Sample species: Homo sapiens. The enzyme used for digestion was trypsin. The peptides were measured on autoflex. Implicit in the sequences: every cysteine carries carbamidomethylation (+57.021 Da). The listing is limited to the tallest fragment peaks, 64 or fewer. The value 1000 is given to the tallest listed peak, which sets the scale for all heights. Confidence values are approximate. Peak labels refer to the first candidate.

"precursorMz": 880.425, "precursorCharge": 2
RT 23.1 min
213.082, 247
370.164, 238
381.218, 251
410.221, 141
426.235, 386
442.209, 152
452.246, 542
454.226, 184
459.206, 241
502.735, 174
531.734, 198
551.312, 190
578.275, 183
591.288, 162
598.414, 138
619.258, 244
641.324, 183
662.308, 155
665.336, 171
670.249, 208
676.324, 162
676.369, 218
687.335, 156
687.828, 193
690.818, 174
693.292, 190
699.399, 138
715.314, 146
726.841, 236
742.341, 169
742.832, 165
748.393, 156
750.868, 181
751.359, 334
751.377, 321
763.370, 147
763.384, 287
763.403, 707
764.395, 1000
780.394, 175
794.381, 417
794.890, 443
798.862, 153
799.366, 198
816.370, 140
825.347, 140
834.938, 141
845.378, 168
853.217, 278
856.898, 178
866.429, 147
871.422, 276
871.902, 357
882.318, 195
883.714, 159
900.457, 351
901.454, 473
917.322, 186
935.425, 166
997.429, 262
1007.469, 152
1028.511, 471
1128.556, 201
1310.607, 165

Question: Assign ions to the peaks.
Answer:
381.218  y3 +AYK
452.246  y4 +A
551.312  y5 +V
763.403  y7 +PD
900.457  y8 +H
1028.511  y9 +Q
750.868  y13 2+
794.381  y14 2+ +S
619.258  b6
742.341  y13-NH3 2+
715.314  b7-NH3
798.862  b15-NH3 2+
871.422  precursor-H2O 2+
871.902  precursor-NH3 2+
454.226  int PDVAA
751.377  y13 2+ M+1
794.890  y14 2+ M+1
799.366  b15-NH3 2+ M+1

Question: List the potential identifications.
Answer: TASQACLQHPDVAAYK
Match confidence: almost certain
Competing matches: none

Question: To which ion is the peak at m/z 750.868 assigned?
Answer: m/z 750.868 corresponds to y13 2+, i.e. the last 13 residues (QACLQHPDVAAYK), charge 2+.

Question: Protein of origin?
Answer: Catenin alpha-1 (CTNNA1, P35221), residues 223 to 238.

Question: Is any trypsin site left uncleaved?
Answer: No, none.

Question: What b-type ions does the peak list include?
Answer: b6.